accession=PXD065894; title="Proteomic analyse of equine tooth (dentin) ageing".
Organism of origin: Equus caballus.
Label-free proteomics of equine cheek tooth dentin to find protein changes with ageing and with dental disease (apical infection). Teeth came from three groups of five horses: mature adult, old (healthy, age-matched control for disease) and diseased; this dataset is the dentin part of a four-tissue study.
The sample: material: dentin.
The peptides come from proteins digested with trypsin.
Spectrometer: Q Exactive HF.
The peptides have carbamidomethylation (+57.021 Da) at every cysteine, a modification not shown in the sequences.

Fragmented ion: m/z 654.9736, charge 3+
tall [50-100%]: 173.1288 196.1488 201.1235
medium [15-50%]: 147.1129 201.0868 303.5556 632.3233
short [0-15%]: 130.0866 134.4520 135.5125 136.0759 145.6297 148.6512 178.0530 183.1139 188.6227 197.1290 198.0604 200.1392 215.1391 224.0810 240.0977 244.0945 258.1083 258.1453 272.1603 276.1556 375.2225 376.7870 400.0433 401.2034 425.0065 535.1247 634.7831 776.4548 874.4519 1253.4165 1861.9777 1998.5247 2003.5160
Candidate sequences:
* SLAELGDCNEELEQVEK (prob. 99%)
Mods: only the fixed ones | Molecular formula: C80H131N21O34S | Theoretical neutral mass: 1961.8888 Da | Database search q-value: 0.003 | Source protein: Spondin-1 (SPON1, F6TRQ6) | Observed mass: 1961.899 Da
Marked peaks: 130.0866: y(1)-NH3+, 147.1129: y(1)+, 173.1288: a(2)+, 183.1139: b(2)-H2O+, 201.0868: int. AE, 201.1235: b(2)+, 240.0977: int. EQ-H2O, 244.0945: int. NE, 258.1083: int. EQ, 258.1453: y(2)-H2O+, 272.1603: b(3)+, 276.1556: y(2)+, 375.2225: y(3)+, 401.2034: b(4)+, 632.3233: y(5)+, 874.4519: y(7)+